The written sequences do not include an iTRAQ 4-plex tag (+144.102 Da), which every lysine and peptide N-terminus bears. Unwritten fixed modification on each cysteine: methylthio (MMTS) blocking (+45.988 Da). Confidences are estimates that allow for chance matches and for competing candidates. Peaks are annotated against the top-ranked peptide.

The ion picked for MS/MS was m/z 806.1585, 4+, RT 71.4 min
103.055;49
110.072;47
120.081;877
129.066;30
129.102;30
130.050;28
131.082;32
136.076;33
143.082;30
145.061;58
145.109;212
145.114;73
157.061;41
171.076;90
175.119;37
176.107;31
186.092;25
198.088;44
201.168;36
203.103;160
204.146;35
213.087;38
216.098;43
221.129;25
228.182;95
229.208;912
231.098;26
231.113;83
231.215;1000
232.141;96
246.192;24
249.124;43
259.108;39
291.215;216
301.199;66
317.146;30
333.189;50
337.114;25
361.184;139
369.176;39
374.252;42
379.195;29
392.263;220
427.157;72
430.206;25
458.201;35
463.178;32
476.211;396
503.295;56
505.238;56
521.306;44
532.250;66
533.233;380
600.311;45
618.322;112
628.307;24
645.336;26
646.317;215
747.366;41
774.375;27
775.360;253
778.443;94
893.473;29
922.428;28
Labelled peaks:
291.215,y1
392.263,y2
521.306,y3
778.443,y6
232.141,b1
361.184,b2
476.211,b3
533.233,b4
646.317,b5
775.360,b6
922.428,b7
374.252,y2-H2O
503.295,y3-H2O
458.201,b3-H2O
628.307,b5-H2O
204.146,a1
333.189,a2
505.238,a4
618.322,a5
747.366,a6
145.061,int. SG
198.088,int. NT-H2O
203.103,int. TT
213.087,int. TE-H2O
216.098,int. NT
221.129,int. FT-CO
231.098,int. TE
231.113,int. FT-H2O
249.124,int. FT
120.081,F immonium
145.109,cleaved tag
Suggested sequence: SEN(+0.98)GLEFTSSGSANTETTKVNGSLETK (90%)
PTMs: deamidation on N3
Molecular formula: C126[13C]9H221N34[15N]3O53
Precursor mass error: +3.1 ppm
Cleavages seen: 11 of 26
Protein's organism: Mus musculus
Stretches of unproven order: T8-N21, G22-L24

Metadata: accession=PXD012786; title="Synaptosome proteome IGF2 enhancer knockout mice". The sample was prepared from Mus musculus. Sample details: strain: 129S1 background; material: striatal synaptosomes; itraq channels: wild type and Igf2 enhancer knockout striatum pools. Digest: trypsin. These spectra were measured on Q Exactive.